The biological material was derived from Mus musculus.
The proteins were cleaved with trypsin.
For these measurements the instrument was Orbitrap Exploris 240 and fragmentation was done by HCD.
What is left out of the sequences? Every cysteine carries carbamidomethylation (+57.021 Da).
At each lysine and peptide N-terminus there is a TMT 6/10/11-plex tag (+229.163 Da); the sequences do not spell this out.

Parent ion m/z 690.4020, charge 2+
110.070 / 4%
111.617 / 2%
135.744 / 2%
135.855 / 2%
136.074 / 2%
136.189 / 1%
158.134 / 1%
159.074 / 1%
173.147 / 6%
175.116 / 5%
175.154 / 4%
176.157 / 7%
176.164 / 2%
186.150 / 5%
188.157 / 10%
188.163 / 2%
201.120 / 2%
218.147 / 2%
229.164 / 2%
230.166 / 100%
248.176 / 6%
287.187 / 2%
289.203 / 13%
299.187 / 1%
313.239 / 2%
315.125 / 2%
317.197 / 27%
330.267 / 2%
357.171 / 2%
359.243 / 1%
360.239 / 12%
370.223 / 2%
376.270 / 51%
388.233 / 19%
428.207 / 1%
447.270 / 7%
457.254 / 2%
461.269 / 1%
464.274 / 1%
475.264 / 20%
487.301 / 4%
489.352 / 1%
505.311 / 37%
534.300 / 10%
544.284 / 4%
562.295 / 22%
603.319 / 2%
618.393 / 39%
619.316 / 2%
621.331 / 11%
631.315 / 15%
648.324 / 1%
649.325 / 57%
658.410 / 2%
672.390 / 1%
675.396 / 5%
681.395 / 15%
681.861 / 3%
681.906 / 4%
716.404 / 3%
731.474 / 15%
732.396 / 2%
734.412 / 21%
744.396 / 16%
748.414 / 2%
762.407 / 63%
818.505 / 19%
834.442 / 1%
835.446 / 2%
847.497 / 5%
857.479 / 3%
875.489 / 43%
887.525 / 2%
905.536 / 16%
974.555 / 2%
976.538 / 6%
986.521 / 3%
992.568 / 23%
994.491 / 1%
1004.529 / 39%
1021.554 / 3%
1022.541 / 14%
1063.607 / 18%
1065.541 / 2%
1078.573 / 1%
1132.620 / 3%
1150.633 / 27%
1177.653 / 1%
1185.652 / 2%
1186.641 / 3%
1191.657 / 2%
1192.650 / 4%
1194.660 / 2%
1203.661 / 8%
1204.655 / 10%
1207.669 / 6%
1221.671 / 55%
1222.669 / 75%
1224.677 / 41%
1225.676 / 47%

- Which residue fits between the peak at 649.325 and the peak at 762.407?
  It works out to 113.082, which fits leucine or isoleucine (L/I) (residue mass 113.084).

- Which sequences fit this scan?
  SASSSLLEK
Conf.: very strong

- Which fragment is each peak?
  376.270 y1; 505.311 y2; 618.393 y3; 731.474 y4; 818.505 y5; 905.536 y6; 992.568 y7; 1063.607 y8; 317.197 b1; 388.233 b2; 475.264 b3; 562.295 b4; 649.325 b5; 762.407 b6; 875.489 b7; 1004.529 b8; 359.243 y1-NH3; 487.301 y2-H2O; 887.525 y6-H2O; 974.555 y7-H2O; 370.223 b2-H2O; 457.254 b3-H2O; 544.284 b4-H2O; 631.315 b5-H2O; 744.396 b6-H2O; 857.479 b7-H2O; 986.521 b8-H2O; 289.203 a1; 360.239 a2; 447.270 a3; 534.300 a4; 621.331 a5; 734.412 a6; 847.497 a7; 976.538 a8; 681.395 parent-H2O^2; 159.074 int. AS; 201.120 int. SL; 230.166 tag ion